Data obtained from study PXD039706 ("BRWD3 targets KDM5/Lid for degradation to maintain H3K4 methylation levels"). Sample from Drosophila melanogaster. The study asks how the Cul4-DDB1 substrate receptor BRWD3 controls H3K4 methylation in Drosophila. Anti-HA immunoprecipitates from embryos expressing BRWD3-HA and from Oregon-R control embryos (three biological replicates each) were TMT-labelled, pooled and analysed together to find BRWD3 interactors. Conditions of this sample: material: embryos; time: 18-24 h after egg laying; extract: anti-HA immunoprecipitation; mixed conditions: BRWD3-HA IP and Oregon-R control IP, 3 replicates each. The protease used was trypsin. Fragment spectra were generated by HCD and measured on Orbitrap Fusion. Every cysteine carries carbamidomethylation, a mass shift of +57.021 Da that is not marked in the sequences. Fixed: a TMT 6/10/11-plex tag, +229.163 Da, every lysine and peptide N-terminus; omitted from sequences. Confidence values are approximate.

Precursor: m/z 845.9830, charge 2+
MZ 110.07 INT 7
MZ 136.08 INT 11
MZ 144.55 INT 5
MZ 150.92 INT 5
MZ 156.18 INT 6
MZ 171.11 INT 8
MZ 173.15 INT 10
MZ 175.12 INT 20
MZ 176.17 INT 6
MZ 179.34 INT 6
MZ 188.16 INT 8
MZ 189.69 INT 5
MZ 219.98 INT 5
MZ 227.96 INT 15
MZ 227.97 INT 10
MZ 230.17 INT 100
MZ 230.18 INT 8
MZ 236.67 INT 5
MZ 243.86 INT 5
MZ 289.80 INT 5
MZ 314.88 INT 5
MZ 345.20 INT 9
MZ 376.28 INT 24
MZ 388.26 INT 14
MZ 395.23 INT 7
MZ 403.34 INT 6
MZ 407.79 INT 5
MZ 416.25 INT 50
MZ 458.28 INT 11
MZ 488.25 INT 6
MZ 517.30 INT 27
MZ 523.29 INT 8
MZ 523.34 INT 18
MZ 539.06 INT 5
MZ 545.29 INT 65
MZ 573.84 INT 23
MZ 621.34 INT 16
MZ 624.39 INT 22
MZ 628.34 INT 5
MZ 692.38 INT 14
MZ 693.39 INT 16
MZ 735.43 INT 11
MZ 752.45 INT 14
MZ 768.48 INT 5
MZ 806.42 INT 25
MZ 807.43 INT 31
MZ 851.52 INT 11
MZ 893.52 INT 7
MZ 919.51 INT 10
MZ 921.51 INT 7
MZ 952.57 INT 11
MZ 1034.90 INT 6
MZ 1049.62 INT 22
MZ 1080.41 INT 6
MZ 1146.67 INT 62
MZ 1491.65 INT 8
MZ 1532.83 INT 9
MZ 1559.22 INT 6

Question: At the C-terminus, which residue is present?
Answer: That is lysine (K).

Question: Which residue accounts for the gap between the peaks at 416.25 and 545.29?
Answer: Taking the difference yields 129.04, in agreement with glutamate (E), residue mass 129.04.

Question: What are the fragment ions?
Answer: 230.17 = intact tag, 545.29 = b2, 1146.67 = y8, 416.25 = b1, 517.30 = a2, 376.28 = y1, 573.84 = y8++, 1049.62 = y7, 624.39 = y3, 523.34 = y2, 752.45 = y4, 388.26 = a1, 851.52 = y5, 735.43 = y4-NH3, 952.57 = y6, 523.29 = internal PPTVQ, 395.23 = internal PPTV, 921.51 = b6-H2O

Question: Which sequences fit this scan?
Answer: WEPPTVQTFK
Match probability: 99%
Competing matches: none in contention

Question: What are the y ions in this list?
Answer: y1, y2, y3, y4, y5, y6, y7 and y8.